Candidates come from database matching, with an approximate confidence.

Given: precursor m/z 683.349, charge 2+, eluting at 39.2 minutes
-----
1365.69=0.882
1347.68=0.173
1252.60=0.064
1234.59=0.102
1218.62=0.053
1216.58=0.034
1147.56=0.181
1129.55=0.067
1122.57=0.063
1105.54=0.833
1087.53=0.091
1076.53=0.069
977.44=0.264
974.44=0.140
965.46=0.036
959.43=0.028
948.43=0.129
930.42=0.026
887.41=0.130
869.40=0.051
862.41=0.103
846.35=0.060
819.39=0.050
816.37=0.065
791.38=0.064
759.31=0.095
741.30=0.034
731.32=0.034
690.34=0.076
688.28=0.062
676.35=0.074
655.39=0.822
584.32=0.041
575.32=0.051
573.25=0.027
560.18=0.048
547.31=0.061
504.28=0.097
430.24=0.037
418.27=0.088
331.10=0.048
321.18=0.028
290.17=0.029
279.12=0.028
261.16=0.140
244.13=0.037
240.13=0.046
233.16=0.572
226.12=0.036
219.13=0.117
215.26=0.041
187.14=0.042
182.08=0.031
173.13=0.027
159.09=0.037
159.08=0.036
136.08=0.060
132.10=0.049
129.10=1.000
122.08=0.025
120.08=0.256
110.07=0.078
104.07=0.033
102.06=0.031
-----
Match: FIKDADEEKASL
Confidence: almost certain, 99%
Mods: none
Elemental formula: C60H96N14O22
Calculated monoisotopic mass: 1364.6824 Da
Matched intensity: 57%
Bond coverage: 11 of 11
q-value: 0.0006
Protein's organism: Homo sapiens
Labelled peaks: 132.10 = y1 +L | 219.13 = y2 +S | 290.17 = y3 +A | 418.27 = y4 +K | 547.31 = y5 +E | 676.35 = y6 +E | 791.38 = y7 +D | 862.41 = y8 +A | 977.44 = y9 +D | 1105.54 = y10 +K | 1218.62 = y11 +I | 261.16 = b2 +FI | 504.28 = b4 +KD | 575.32 = b5 +A | 690.34 = b6 +D | 819.39 = b7 +E | 948.43 = b8 +E | 1076.53 = b9 +K | 1147.56 = b10 +A | 1234.59 = b11 +S | 959.43 = y9-H2O | 1087.53 = y10-H2O | 930.42 = b8-H2O | 1129.55 = b10-H2O | 1216.58 = b11-H2O | 233.16 = a2 | 1365.69 = prec | 159.08 = int. AS | 244.13 = int. KD | 102.06 = Imm-E | 120.08 = Imm-F

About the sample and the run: Organisms in this study: Homo sapiens and Human immunodeficiency virus 1. Recorded for this sample: strain: CD4.221-C*12:02; material: B lymphoblastoid cells; treatment: HIV-1 NL4-3 PolV472A infection; genotype: virus Pol V472A mutant; time: 3 days post infection; extract: HLA class I peptides (W6/32 immunoprecipitation); fraction: odd fraction pool. Prep note: protease digestion skipped. Analysis was carried out on Q Exactive HF.